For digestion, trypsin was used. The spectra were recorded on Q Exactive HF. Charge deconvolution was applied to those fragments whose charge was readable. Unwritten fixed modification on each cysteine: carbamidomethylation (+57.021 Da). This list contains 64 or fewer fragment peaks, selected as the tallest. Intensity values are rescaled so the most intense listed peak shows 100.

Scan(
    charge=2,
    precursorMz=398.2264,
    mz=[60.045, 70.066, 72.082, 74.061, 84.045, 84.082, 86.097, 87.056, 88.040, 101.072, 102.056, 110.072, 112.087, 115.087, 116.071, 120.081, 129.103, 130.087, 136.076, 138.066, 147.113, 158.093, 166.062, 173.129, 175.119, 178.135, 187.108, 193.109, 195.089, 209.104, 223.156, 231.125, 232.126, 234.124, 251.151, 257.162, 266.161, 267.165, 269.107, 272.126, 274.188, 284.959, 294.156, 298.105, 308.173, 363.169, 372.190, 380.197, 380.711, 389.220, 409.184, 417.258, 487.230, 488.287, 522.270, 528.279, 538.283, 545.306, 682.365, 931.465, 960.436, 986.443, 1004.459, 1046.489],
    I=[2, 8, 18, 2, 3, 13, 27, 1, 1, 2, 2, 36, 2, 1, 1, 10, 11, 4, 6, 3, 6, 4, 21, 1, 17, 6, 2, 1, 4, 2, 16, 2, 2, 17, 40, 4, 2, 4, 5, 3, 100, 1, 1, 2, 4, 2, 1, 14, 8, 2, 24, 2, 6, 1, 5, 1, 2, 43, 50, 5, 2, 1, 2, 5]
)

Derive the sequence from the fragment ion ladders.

With a charge of 2+, the precursor at m/z 398.2264 amounts to 794.438 Da as a neutral molecule.

y ladder from the C-terminus, baseline water + proton = 19.018:
y1 175.119: +156.101 = R
y2 274.188: +99.069 = V
y3 389.220: +115.032 = D
y4 488.287: +99.067 = V
y5 545.306: +57.019 = G
y6 682.365: +137.059 = H
Interval from the last y ion to the full peptide (MH+): 113.08 = L/I

b ladder from the N-terminus, baseline proton = 1.007:
b2 251.151: +250.144 = a gap that may be H + L/I (this step gives no order)
b3 308.173: +57.022 = G
b5 522.270: +214.097 = a gap that may be D + V (this step gives no order)
Interval from the last b ion to the full peptide (MH+ less H2O): 255.16 = a gap that may be R + V (this step gives no order)

The matched peptide is LHGVDVR, calculated mass 794.440 Da. Note that the steps do not separate L from I.

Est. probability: 99%
Identified fragments: 72.08 immonium V | 86.10 immonium L/I | 88.04 immonium D | 110.07 immonium H | 112.09 immonium R-NH3 | 158.09 y1-NH3 | 175.12 y1 | 195.09 int HG | 223.16 a2 | 251.15 b2 | 257.16 y2-NH3 | 272.13 int GVD | 274.19 y2 | 294.16 int HGV | 308.17 b3 | 372.19 y3-NH3 | 389.22 y3 | 409.18 int HGVD | 488.29 y4 | 522.27 b5 | 528.28 y5-NH3 | 545.31 y5 | 682.37 y6